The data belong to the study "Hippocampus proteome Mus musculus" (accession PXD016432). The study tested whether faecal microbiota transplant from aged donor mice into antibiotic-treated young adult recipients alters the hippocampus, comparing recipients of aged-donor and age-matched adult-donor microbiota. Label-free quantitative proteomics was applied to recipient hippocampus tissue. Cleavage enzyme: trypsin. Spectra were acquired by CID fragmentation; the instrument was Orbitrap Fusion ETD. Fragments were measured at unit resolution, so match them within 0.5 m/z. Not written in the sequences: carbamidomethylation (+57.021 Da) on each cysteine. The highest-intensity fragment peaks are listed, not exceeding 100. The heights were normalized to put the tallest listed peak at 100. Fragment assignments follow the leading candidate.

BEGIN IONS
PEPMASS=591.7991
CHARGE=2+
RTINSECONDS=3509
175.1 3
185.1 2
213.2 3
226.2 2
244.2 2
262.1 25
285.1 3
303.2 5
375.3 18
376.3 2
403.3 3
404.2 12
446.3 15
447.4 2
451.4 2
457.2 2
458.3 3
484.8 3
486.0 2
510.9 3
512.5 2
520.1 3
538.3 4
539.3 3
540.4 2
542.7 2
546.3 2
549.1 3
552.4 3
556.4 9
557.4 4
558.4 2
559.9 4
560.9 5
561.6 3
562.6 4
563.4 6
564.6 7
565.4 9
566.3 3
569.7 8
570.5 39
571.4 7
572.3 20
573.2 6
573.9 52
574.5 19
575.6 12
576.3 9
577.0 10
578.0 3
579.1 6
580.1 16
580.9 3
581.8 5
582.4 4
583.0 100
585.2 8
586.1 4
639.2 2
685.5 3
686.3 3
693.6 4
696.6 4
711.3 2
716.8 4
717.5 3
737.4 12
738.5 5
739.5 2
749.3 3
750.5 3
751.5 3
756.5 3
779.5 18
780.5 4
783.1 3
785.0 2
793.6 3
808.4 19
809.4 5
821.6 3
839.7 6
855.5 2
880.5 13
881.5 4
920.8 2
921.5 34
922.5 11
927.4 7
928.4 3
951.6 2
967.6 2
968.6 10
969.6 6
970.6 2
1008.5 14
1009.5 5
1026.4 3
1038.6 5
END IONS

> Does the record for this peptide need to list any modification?
Yes, carbamylation on the N-terminus.

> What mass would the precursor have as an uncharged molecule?
Neutral mass: 1181.584 Da; formula: (m/z − 1.00728) × 2.

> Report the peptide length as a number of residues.
10 amino acid residues.

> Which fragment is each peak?
583.0 (p-H2O++), 921.5 (b(8)), 262.1 (y(2)), 572.3 (b(5)-H2O), 808.4 (b(7)), 375.3 (y(3)), 779.5 (y(6)), 446.3 (y(4)), 1008.5 (b(9)), 880.5 (y(7)), 404.2 (b(4)), 737.4 (b(6)), 922.5 (b(8) isotope), 576.3 (y(5)-NH3), 573.2 (b(5)-H2O isotope), 738.5 (b(6) isotope), 809.4 (b(7) isotope), 1038.6 (y(9)), 303.2 (b(3)), 1009.5 (b(9) isotope), 780.5 (y(6) isotope), 881.5 (y(7) isotope), 285.1 (b(3)-H2O), 951.6 (y(8)), 447.4 (y(4) isotope), 244.2 (y(2)-H2O)

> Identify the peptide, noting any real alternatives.
[Carbamyl]-TSATWFALSR
Probability: 90%

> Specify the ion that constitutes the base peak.
The peak at m/z 583.0 is p-H2O++: the whole peptide after loss of water.